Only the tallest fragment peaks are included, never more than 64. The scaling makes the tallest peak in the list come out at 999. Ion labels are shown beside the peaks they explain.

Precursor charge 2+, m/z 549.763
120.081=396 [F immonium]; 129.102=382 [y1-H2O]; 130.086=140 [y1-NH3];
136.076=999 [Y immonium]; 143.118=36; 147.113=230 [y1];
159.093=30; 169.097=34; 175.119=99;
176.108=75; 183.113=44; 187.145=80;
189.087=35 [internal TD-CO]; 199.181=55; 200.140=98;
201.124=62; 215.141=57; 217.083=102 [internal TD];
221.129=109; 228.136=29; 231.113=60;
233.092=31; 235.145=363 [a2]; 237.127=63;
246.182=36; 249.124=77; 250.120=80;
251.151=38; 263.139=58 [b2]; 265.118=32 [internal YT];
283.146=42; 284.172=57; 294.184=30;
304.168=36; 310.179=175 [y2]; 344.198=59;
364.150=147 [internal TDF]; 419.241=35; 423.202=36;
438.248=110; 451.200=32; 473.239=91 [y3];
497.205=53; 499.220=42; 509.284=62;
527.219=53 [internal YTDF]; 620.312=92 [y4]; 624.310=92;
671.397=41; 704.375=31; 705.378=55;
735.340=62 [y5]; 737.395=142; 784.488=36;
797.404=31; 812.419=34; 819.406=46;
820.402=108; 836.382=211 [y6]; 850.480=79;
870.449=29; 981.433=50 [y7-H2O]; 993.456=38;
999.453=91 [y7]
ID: VYTDFYYK
Reliability: 99%
Also possible: none in contention
Formula: C55H71N9O15; Share of listed intensity explained: 59%; Backbone bonds with an ion: 7 of 7; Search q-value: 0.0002; Order not fixed by the main ion series: none
Likely co-fragmented peptide: FTILDAPGHK (2+, m/z 549.80): 249.124 [b2]; 284.172 [y2]; 438.248 [y4]; 509.284 [y5]; 624.310 [y6]; 737.395 [y7]; 850.480 [y8]

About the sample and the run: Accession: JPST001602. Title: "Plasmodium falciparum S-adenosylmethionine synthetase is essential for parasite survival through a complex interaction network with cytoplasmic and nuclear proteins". Recorded for this sample: organism: Plasmodium falciparum; strain: NF54; extract: streptavidin pull-down of biotinylated proteins; method: nanoLC-MS/MS Orbitrap Exploris 480 DDA positive mode. Cleavage enzyme: trypsin. MS/MS fragmentation: HCD.